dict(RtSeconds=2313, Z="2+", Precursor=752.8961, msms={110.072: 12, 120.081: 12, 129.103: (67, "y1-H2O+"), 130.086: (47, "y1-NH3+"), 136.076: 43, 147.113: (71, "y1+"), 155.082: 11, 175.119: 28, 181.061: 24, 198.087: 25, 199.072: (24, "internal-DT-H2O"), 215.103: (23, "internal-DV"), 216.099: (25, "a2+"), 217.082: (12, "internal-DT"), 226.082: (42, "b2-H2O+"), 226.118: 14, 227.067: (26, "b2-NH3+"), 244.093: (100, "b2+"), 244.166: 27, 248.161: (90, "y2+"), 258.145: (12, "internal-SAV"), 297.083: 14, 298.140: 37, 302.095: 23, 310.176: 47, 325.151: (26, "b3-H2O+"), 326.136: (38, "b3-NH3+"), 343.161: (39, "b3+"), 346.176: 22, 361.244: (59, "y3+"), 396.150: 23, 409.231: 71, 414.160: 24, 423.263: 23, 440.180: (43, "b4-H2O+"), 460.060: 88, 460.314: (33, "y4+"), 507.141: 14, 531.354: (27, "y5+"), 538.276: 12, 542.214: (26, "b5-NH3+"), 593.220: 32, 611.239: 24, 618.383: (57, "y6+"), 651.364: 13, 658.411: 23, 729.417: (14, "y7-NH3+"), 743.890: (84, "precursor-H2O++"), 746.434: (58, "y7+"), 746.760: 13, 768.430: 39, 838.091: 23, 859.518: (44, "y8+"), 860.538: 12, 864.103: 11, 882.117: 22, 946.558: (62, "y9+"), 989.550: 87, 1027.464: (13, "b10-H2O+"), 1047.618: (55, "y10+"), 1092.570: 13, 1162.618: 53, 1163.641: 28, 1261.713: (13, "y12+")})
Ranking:
  QDVDTSLQSAVITK - very strong
Modifications: none
Error: -0.3 ppm
Bonds covered: 12 of 13
From protein: P2X purinoceptor 5 (P2RX5, Q93086)
Taxon: Homo sapiens
Neutral mass: 1503.778 Da
Stretches of unproven order: Q1-D2

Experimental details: Species sampled: Homo sapiens. Method used for fragmentation: HCD.